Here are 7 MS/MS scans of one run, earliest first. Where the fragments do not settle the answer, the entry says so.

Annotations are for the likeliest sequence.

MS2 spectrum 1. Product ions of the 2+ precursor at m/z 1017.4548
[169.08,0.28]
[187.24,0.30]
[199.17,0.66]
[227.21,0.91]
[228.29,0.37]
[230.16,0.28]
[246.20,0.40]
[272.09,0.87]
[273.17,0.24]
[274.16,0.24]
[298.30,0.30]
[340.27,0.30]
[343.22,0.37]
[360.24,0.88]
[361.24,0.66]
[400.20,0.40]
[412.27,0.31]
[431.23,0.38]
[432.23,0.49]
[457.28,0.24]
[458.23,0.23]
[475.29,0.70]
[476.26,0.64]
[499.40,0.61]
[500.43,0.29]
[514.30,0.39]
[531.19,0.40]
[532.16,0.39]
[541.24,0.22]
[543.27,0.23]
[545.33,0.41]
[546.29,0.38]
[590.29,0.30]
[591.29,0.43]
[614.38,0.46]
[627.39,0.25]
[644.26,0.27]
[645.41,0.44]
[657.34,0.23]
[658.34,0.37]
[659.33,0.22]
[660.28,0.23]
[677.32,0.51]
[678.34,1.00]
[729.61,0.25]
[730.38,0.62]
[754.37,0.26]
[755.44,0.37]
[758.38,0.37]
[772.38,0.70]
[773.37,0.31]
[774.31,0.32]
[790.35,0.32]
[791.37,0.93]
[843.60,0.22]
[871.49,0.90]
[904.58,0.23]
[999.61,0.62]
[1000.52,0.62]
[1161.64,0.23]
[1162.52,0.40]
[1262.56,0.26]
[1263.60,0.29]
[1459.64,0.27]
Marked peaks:
* 272.09 = y2+
* 400.20 = y3+
* 499.40 = y4+
* 614.38 = y5+
* 729.61 = y6+
* 1161.64 = y10+
* 1262.56 = y11+
* 246.20 = b3+
* 772.38 = b8+
* 754.37 = b8-H2O+
* 773.37 = b8+ isotope
Best match: GMGESNPVTGNTC[Carbamidomethyl]DN[Deamidated]VKPR, probability 0.85; other, probability 0.15
Backbone bonds with an ion: 8 of 18 | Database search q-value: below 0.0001 | Neutral mass: 2032.895 Da | Order taken from the database: G1-G3, E4-V8, G10-C13, P18-R19

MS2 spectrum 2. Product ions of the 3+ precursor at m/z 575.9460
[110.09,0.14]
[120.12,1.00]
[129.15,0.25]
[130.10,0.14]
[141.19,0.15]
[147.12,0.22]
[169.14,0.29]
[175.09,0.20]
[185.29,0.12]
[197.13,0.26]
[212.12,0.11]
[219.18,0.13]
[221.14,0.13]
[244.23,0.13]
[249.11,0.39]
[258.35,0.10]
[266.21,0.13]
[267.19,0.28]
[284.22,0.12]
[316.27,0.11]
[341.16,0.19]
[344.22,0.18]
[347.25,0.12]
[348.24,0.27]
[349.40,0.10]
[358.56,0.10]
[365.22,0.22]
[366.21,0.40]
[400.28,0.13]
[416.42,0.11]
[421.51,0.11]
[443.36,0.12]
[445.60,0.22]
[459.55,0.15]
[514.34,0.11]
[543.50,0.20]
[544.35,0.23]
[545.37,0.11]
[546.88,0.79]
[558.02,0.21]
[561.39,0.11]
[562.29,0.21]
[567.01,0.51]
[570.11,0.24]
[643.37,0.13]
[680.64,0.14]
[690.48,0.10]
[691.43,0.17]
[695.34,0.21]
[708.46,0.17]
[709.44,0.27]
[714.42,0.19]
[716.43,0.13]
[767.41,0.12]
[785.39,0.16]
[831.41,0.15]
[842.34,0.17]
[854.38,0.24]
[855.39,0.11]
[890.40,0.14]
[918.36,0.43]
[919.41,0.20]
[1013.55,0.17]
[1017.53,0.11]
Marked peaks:
* 147.12 = y1+
* 284.22 = y2+
* 341.16 = y3+
* 716.43 = y6+
* 831.41 = y7+
* 416.42 = y7++
* 918.36 = y8+
* 1017.53 = y9+
* 366.21 = b3+
* 562.29 = b5+
* 709.44 = b6+
* 129.15 = y1-H2O+
* 266.21 = y2-H2O+
* 249.11 = b2-H2O+
* 544.35 = b5-H2O+
* 561.39 = b10-H2O++
* 267.19 = b2+ or y2-NH3+
* 110.09 = imm H
* 120.12 = imm F
* 545.37 = b5-H2O+ isotope
* 919.41 = y8+ isotope
Best match: Q[Deamidated]HVPVFVSDEM[Oxidation]VGHK, probability 0.98
Backbone bonds with an ion: 9 of 14 | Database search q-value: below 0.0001 | Neutral mass: 1724.816 Da | Order taken from the database: Q1-V3, P4-V5, E10-V12

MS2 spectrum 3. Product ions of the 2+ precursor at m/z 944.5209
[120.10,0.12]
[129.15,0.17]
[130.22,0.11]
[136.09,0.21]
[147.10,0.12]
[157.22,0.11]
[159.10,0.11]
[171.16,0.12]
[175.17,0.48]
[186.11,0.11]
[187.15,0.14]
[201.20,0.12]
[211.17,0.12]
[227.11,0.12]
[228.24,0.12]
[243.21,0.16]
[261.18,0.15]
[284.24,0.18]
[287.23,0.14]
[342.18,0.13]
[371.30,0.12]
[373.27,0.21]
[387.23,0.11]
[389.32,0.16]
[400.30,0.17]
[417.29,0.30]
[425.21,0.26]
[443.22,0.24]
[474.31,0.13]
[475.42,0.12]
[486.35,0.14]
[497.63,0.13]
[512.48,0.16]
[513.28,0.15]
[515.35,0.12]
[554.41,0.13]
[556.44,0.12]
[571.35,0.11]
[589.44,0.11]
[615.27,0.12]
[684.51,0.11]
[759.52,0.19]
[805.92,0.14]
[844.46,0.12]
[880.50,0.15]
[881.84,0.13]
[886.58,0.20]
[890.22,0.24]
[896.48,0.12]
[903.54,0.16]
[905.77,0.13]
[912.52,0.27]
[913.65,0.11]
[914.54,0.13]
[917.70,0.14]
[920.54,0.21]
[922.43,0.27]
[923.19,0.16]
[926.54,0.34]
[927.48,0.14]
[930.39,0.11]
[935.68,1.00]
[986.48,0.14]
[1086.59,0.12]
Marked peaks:
* 175.17 = y1+
* 373.27 = y3+
* 261.18 = b2+
* 417.29 = b3+
* 571.35 = b5+
* 243.21 = b2-H2O+
* 400.30 = b3-NH3+
* 554.41 = b5-NH3+
* 389.32 = a3+
* 486.35 = a4+
* 759.52 = y7+ or b7+
* 935.68 = prec-H2O++
* 120.10 = imm F
Best match: LFRPGTSIQEVTGEVVR, probability 0.40; other, probability 0.60
Neutral mass: 1887.027 Da

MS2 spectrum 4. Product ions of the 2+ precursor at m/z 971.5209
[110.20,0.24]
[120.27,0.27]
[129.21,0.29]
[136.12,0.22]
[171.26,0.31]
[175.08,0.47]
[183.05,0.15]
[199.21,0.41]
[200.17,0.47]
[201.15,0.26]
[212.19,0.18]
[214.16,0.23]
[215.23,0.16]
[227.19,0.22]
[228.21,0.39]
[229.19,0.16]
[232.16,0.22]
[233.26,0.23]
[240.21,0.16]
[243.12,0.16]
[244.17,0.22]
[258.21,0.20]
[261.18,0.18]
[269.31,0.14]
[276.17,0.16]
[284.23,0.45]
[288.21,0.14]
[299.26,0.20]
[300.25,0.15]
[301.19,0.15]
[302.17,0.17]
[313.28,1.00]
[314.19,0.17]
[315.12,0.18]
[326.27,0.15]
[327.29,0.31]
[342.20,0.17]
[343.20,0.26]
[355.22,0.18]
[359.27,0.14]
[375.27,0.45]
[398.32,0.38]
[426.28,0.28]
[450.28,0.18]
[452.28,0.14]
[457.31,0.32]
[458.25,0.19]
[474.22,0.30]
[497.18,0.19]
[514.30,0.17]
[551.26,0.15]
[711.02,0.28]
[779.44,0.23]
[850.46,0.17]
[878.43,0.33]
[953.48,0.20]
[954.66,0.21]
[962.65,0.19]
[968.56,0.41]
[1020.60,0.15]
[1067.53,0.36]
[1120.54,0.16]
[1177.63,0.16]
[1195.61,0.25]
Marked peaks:
* 175.08 = y1+
* 288.21 = y2+
* 375.27 = y3+
* 474.22 = y4+
* 968.56 = y9+
* 1067.53 = y10+
* 1195.61 = y11+
* 199.21 = b2+
* 313.28 = b3+
* 426.28 = b4+
* 497.18 = b5+
* 457.31 = y4-NH3+
* 1177.63 = y11-H2O+
* 171.26 = a2+
* 398.32 = a4+
* 962.65 = prec-H2O++
* 136.12 = imm Y
Best match: VVNIASYQVS[Dehydrated]PNDVVSIR, probability 0.50; VVNIASYQVSPND[Dehydrated]VVSIR, probability 0.35; other, probability 0.15
These differ only in where the modification sits.
Neutral mass: 1941.027 Da

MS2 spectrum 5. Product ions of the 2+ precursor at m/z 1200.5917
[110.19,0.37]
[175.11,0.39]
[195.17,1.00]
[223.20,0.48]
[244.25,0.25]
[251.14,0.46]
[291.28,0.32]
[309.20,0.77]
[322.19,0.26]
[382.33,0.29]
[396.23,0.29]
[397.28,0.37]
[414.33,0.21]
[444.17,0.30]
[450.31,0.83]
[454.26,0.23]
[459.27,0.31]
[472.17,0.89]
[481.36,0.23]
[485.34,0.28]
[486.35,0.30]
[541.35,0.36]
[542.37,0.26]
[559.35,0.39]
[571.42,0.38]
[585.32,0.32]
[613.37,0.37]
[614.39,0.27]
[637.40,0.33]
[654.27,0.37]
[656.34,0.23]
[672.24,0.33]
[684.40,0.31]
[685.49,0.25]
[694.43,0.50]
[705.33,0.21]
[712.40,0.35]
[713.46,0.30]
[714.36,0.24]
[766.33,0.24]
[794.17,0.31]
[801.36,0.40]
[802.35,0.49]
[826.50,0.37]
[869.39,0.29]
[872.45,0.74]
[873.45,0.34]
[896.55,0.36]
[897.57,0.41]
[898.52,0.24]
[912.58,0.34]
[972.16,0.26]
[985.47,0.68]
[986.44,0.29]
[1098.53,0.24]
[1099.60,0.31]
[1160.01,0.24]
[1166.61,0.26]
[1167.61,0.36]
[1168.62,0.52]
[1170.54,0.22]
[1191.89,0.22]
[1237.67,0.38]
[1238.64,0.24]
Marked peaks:
* 175.11 = y1+
* 322.19 = y2+
* 450.31 = y3+
* 896.55 = y7+
* 195.17 = b2+
* 309.20 = b3+
* 472.17 = b4+
* 559.35 = b5+
* 672.24 = b6+
* 801.36 = b7+
* 872.45 = b8+
* 985.47 = b9+
* 1098.53 = b10+
* 766.33 = y6-NH3+
* 454.26 = b4-H2O+
* 654.27 = b6-H2O+
* 1191.89 = prec-NH3++
* 110.19 = imm H
* 873.45 = b8+ isotope
* 986.44 = b9+ isotope
Best match: GHNYSLEALLAGNYLM[Oxidation]ADKFR selected as M+1, probability 0.98
Backbone bonds with an ion: 13 of 20 | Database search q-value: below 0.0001 | Neutral mass: 2399.169 Da (M+1 peak) | Order taken from the database: G1-H2, A11-Y14, L15-D18

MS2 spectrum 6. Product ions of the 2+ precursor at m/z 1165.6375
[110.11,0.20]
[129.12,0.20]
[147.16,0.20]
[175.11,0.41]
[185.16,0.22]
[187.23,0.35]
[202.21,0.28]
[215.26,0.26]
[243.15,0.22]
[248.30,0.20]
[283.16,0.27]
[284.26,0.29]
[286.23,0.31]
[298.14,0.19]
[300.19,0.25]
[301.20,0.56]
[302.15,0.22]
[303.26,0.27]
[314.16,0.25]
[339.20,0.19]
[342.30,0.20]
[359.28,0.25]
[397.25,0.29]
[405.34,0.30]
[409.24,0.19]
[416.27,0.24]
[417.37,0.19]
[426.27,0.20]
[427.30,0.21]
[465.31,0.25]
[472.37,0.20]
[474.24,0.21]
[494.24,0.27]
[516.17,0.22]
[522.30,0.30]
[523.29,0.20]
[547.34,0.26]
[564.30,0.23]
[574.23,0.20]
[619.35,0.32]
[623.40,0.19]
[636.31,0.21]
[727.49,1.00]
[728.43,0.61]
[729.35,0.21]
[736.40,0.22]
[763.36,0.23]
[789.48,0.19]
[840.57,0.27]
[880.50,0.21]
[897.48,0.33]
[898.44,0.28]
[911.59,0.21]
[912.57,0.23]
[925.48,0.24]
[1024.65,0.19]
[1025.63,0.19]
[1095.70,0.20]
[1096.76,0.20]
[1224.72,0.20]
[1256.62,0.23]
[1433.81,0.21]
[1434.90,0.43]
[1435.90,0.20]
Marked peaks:
* 175.11 = y1+
* 303.26 = y3+
* 416.27 = y4+
* 727.49 = y7+
* 840.57 = y8+
* 911.59 = y9+
* 1024.65 = y10+
* 1095.70 = y11+
* 1433.81 = y14+
* 359.28 = b3+
* 522.30 = b4+
* 636.31 = b5+
* 897.48 = b7+
* 286.23 = y3-NH3+
* 342.30 = b3-NH3+
* 619.35 = b5-NH3+
* 880.50 = b7-NH3+
* 494.24 = a4+
* 728.43 = y7+ isotope
Best match: [Delta:H(2)C(2)]-KGFYNC[Carbamidomethyl]TPIQALALPLTLAGR, probability 0.30; other, probability 0.70
Neutral mass: 2329.260 Da

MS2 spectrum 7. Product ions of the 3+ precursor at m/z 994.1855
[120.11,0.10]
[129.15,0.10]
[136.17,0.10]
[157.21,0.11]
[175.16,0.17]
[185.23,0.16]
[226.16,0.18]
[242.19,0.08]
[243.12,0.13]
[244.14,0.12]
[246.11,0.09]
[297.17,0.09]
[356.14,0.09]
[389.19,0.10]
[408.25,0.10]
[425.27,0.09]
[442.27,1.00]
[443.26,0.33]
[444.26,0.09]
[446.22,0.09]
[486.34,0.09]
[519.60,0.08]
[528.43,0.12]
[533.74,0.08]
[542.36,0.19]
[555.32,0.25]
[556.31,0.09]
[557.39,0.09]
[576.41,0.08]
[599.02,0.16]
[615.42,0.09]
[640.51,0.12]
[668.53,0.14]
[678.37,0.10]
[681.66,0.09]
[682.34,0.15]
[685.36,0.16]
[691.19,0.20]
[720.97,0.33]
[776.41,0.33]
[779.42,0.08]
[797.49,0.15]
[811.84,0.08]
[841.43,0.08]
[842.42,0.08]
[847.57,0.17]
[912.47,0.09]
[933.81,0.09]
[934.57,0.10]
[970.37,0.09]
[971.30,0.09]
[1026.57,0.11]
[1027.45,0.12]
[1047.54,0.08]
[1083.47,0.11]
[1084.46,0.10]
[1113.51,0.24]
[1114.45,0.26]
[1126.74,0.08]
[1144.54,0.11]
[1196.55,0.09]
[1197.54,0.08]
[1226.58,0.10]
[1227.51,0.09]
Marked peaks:
* 175.16 = y1+
* 246.11 = y2+
* 442.27 = y4+
* 555.32 = y5+
* 668.53 = y6+
* 797.49 = y7+
* 912.47 = y8+
* 1026.57 = y9+
* 1113.51 = y10+
* 557.39 = y10++
* 1226.58 = y11+
* 129.15 = b2+
* 842.42 = b8+
* 486.34 = b9++
* 1197.54 = b11+
* 934.57 = b17++
* 425.27 = y4-NH3+
* 226.16 = b3-H2O+
* 356.14 = b4-NH3+
* 443.26 = y4+ isotope
* 556.31 = y5+ isotope
* 1227.51 = y11+ isotope
Best match: AGN[Deamidated]EANRQELLTTLQNLSNDELLPVAR, probability 0.30; AGNEANRQELLTTLQNLSNDELLPVAR selected as M+1, probability 0.25; AGNEANRQELLTTLQN[Deamidated]LSNDELLPVAR, probability 0.10; AGNEANRQELLTTLQ[Deamidated]NLSNDELLPVAR, probability 0.05; other, probability 0.30
Neutral mass: 2979.535 Da

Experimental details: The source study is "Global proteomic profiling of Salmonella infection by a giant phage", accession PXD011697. Sampled organism(s): Salmonella phage SPN3US. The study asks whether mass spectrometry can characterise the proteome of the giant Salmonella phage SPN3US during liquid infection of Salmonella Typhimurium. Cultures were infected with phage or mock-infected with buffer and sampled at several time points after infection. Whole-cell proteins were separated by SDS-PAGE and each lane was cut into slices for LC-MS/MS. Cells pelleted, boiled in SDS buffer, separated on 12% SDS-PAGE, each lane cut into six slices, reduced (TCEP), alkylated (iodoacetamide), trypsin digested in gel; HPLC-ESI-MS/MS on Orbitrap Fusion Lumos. Proteins were subjected to digestion with trypsin. Mass spectrometer: Orbitrap Fusion Lumos. Fragment masses are of low resolution, good to about 0.5 m/z.